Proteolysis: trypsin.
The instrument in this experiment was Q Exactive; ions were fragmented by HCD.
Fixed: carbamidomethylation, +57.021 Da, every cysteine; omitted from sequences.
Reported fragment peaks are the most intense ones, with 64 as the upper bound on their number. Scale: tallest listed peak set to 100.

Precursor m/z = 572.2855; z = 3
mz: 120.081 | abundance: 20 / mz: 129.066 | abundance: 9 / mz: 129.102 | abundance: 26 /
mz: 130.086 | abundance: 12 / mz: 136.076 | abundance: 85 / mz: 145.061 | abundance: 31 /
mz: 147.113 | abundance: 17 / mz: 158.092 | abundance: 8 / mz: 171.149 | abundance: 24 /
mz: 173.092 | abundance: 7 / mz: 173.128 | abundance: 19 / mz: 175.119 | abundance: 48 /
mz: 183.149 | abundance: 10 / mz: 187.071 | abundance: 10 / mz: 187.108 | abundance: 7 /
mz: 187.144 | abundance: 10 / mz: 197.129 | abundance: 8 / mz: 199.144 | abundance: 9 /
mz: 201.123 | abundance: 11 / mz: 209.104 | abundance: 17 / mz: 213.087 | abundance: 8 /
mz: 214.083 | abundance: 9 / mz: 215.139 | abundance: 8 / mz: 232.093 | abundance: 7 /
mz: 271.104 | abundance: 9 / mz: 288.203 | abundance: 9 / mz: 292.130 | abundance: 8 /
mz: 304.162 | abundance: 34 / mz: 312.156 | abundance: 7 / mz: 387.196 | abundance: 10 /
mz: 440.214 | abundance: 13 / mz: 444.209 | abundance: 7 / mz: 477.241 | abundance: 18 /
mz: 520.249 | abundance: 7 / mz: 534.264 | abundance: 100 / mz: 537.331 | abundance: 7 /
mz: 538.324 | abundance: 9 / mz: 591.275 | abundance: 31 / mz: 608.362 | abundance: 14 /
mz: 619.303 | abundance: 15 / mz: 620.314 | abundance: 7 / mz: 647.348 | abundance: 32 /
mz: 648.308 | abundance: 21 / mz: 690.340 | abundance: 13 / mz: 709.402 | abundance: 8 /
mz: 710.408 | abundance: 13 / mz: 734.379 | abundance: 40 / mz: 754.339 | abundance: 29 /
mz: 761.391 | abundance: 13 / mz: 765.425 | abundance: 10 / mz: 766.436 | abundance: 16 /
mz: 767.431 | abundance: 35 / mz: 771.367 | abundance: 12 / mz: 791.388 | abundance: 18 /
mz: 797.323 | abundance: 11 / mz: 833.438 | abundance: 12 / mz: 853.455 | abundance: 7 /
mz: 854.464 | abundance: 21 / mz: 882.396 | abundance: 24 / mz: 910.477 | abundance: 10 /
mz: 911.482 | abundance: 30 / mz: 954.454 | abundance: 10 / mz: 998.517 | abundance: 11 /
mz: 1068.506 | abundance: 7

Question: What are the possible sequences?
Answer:
1. KGEEFYQVSLGGSASR [99%]

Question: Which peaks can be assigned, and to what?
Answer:
175.12	y1
477.24	y5
534.26	y6
647.35	y7
734.38	y8
833.44	y9
444.21	b4
591.28	b5
754.34	b6
882.40	b7
1068.51	b9
648.31	b12++
158.09	y1-NH3
145.06	internal-GS
173.13	internal-SL-CO
187.07	internal-GE
187.11	internal-VS
201.12	internal-SL
292.13	internal-YQ
120.08	immonium F
136.08	immonium Y